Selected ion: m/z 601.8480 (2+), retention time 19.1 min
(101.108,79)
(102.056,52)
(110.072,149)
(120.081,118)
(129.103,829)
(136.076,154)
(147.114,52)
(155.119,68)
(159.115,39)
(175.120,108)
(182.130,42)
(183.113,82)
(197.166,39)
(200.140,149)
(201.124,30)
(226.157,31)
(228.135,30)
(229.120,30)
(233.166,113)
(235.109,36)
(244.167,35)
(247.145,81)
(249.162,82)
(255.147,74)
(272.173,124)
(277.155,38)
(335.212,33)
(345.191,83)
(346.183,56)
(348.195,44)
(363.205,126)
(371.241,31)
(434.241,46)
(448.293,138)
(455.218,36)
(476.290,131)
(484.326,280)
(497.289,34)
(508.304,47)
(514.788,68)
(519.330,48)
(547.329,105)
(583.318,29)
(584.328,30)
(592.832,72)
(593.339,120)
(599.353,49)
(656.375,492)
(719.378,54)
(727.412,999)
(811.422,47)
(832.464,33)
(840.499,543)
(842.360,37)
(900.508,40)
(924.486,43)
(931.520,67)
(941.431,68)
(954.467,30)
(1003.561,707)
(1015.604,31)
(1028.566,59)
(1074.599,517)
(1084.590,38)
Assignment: KAYIAGDIVPR - very strong
PTMs: none | Molecular formula: C55H91N15O15 | Error: -0.4 ppm | Cleavages seen: 10 of 10 | Neutral mass: 1201.681 Da | Specificity: one end was not made by the enzyme
Interpreted peaks:
m/z 727.412: y7
m/z 1003.561: y9
m/z 840.499: y8
m/z 1074.599: y10
m/z 656.375: y6
m/z 484.326: y4
m/z 136.076: immonium Y
m/z 200.140: b2
m/z 448.293: a4
m/z 476.290: b4
m/z 363.205: b3
m/z 272.173: y2
m/z 593.339: parent-NH3(2+)
m/z 175.120: y1
m/z 547.329: b5
m/z 345.191: b3-H2O
m/z 183.113: b2-NH3
m/z 249.162: int(YI-CO)
m/z 101.108: a1
m/z 255.147: y2-NH3
m/z 931.520: b9
m/z 719.378: b7
m/z 599.353: y5
m/z 519.330: a5
m/z 348.195: int(AYI)
m/z 182.130: b2-H2O
m/z 277.155: int(YI)
m/z 235.109: int(AY)
m/z 832.464: b8
m/z 335.212: a3
m/z 371.241: y3
m/z 201.124: int(DI-CO)
m/z 229.120: int(DI)

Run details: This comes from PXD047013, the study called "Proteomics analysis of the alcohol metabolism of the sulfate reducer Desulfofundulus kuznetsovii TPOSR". Biological source: Desulfofundulus sp. TPOSR. Experimental condition: strain: TPOSR (DSM 110707); genome: GCF_011393055.1; material: cells; treatment: lactate (20 mM) as electron donor; time: mid-exponential phase. Proteins were digested with trypsin. The fragmentation method was HCD, and the measurements were made on Orbitrap Exploris 480.